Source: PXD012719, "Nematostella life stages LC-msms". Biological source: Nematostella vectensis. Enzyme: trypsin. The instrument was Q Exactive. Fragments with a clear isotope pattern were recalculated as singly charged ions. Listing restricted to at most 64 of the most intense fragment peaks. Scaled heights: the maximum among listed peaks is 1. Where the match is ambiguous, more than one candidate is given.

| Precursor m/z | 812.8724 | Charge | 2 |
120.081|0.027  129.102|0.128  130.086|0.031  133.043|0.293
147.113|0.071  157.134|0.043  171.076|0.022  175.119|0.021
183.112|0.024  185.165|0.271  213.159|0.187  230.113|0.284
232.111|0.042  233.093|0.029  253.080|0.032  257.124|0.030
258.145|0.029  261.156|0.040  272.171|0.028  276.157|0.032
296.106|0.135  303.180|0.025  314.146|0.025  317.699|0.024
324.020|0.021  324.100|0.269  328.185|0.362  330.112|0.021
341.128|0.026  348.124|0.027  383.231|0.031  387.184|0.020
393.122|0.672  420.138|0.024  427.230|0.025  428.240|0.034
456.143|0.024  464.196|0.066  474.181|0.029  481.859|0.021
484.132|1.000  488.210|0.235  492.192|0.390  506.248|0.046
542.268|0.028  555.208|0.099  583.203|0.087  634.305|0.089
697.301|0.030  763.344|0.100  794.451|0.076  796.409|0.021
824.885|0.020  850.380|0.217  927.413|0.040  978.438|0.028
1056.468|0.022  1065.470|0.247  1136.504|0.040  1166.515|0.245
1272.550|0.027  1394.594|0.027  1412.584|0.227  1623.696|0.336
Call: VLDMTSQSEGATEEK
Certainty: firm, 99%
Modified residues: none
Molecular formula: C65H109N17O29S
Intensity explained: 37%
Bonds covered: 11 of 14
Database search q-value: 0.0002
Source protein: MICOS complex subunit (NEMVEDRAFT_v1g210155, A7SCI9)
Organism: Nematostella vectensis
Precursor neutral mass: 1623.730 Da
Residues the ladder does not order: V1-L2, G10-A11, T12-E13
Assignments: y1-18 (129.102); y1-17 (130.086); y1 (147.113); a2 (185.165); b2 (213.159); int. GAT (230.113); y2-18 (258.145); y2 (276.157); b3 (328.185); int. DMT-18 (330.112); int. DMT (348.124); y3-18 (387.184); y4 (506.248); b5-18 (542.268); y6 (634.305); y7 (763.344); y8 (850.380); y9 (978.438); y10 (1065.470); y11 (1166.515); y13 (1412.584)